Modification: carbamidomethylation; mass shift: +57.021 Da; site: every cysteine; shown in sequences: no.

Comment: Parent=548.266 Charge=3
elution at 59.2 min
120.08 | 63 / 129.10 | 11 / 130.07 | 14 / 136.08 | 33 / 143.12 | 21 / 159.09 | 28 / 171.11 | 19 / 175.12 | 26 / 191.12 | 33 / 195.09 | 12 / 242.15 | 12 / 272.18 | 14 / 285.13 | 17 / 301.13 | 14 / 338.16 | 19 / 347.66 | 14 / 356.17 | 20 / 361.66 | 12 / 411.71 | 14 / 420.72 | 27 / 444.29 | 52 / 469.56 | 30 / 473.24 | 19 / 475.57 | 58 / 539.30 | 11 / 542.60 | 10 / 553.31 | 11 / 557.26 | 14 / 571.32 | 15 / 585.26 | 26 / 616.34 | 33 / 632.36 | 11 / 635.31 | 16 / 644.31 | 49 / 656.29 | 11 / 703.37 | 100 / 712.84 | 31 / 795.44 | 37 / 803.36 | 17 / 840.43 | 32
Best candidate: AFHGGWFHSGDLGVR [0.99]
Mods: none
Theoretical neutral mass: 1641.7801 Da
Observed mass: 1641.776 Da
Marked peaks: y7 = 703.37, imm(F) = 120.08, y13^3 = 475.57, y4 = 444.29, y12^2 = 644.31, a2 = 191.12, y6 = 616.34, y8 = 840.43, y13^2 = 712.84, imm(W) = 159.09, y8^2 = 420.72, y1 = 175.12, int. LG-28 = 143.12, b3 = 356.17, int. LG = 171.11, b3-18 = 338.16, b7 = 803.36, int. FH = 285.13, y12-18^2 = 635.31, int. GGW = 301.13, y8-18^2 = 411.71, int. HG = 195.09, b6 = 656.29

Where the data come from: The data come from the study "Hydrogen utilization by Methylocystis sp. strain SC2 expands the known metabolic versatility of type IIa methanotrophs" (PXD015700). Sample from Methylocystis hydrogenophila. The sample: strain: SC2; material: cells. Proteolysis was carried out with trypsin. The data come from Q Exactive.